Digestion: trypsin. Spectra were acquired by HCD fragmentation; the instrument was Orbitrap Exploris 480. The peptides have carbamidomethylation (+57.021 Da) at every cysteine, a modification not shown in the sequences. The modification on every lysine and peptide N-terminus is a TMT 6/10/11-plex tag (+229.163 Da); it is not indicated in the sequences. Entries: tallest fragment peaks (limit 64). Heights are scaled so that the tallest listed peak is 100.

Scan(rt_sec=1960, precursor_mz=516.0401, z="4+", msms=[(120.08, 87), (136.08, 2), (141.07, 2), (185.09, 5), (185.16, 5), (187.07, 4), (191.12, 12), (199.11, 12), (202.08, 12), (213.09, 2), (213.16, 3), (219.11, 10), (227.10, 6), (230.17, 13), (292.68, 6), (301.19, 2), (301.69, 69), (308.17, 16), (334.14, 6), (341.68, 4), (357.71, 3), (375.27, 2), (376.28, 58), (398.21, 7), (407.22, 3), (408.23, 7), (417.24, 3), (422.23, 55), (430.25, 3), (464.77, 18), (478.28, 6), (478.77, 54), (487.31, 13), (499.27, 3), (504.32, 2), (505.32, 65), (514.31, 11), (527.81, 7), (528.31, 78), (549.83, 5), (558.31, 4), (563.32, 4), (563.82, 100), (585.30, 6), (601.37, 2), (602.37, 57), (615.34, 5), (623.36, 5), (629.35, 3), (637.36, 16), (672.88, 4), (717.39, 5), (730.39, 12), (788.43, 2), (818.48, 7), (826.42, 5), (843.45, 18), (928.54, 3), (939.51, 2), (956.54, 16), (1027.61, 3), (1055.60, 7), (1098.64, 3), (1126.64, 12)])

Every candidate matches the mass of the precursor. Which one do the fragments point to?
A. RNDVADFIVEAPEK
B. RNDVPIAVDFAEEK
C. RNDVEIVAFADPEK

It is C, RNDVEIVAFADPEK.

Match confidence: firm
Marked peaks:
563.82  b8++
120.08  F immonium
528.31  b7++
301.69  y3++
505.32  y2+
376.28  y1+
602.37  y3+
422.23  b5++
478.77  b6++
843.45  b5+
308.17  b3++
637.36  b9++
956.54  b6+
230.17  whole tag
487.31  y2-H2O+
730.39  b11++
191.12  int(AF-CO)
1126.64  b8+
199.11  int(PE-CO)
219.11  int(AF)
1055.60  b7+
334.14  int(FAD)
292.68  y3-H2O++
227.10  int(PE)
185.09  int(DP-CO)
826.42  b5-NH3+
185.16  int(IV-CO)
615.34  b3+
717.39  y4+
672.88  b10++
187.07  int(AD)
1027.61  a7+
1098.64  a8+
357.71  b4++
928.54  a6+
213.16  int(IV)
939.51  b6-NH3+
213.09  int(DP)
788.43  y5+